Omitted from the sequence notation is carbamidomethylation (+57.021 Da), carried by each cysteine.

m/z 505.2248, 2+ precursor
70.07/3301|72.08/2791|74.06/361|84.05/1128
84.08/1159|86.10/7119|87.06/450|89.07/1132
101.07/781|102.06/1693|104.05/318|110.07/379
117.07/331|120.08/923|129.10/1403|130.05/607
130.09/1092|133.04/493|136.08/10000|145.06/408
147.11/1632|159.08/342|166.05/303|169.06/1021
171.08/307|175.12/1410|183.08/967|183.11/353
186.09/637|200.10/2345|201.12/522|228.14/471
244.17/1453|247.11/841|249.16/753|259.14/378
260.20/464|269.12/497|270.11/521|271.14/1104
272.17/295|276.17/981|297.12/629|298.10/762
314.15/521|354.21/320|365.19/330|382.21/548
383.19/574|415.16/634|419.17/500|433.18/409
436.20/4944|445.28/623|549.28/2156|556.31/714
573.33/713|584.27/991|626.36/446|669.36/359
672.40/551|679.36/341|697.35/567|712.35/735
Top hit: [Gln->pyro-Glu]-QGEYICTR
Confidence: 0.99
Could also be: none close
Chemical formula: C42H64N12O15S
Calculated monoisotopic mass: 1008.4335 Da
Matched intensity: 49%
Backbone bonds with an ion: 6 of 7
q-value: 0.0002
Protein's organism: Felis catus
Order not shown by the fragments: Q1-G2
Peak assignments:
mz,ion
74.06,T immonium
84.05,a1
86.10,L/I immonium
101.07,Q immonium
102.06,E immonium
133.04,C(cam) immonium
136.08,Y immonium
169.06,b2
175.12,y1
259.14,y2-NH3
270.11,a3
276.17,y2
298.10,b3
419.17,y3-NH3
436.20,y3
549.28,y4
712.35,y5

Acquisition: The material is from Felis catus. Sample details: material: brain tissue; health: healthy. Protein cleavage by trypsin. Acquisition: HCD on Q Exactive HF.